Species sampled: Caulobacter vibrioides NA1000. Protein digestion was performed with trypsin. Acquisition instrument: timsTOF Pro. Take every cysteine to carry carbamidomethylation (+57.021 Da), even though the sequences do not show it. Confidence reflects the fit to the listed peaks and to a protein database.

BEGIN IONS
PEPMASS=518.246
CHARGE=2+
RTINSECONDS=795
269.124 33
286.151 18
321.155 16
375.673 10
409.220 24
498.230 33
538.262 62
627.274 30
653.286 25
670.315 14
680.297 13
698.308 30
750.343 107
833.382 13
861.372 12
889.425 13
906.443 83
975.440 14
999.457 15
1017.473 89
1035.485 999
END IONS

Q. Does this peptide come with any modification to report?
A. No.

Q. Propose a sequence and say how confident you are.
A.
- ERPDEAYR (0.99)

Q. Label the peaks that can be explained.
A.
* 409.22 = y_3
* 538.26 = y_4
* 653.29 = y_5
* 750.34 = y_6
* 375.67 = y_6++
* 906.44 = y_7
* 286.15 = b_2
* 498.23 = b_4
* 627.27 = b_5
* 698.31 = b_6
* 861.37 = b_7
* 321.16 = y_2-NH3
* 889.43 = y_7-NH3
* 269.12 = b_2-NH3
* 680.30 = b_6-H2O
* 670.32 = a_6
* 833.38 = a_7
* 1035.49 = precursor

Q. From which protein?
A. Membrane-associated phospholipid phosphatase (CCNA_03113, A0A0H3CAS9), residues 131 to 138.

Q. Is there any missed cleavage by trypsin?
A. Count: 0.

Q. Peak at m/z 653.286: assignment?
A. Ion y_5 is the peak at m/z 653.286: the last 5 residues (DEAYR), charge 1+.